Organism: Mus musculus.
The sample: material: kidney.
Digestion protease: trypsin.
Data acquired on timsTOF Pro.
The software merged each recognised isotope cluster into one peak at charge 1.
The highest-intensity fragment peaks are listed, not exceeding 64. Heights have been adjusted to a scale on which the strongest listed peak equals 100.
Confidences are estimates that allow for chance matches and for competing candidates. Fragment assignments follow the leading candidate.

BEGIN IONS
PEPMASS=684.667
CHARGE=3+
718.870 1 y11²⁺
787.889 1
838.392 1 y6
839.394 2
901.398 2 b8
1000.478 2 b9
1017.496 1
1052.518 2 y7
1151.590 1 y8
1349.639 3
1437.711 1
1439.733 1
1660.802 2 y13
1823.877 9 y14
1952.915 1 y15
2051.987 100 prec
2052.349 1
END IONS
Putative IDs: {"VEYSHGEVVK[+86.0368]YDC[+57.0215]KPR": "unlikely, 35%", "another sequence or form": "likely, 65%"}
Neutral mass: 2050.979 Da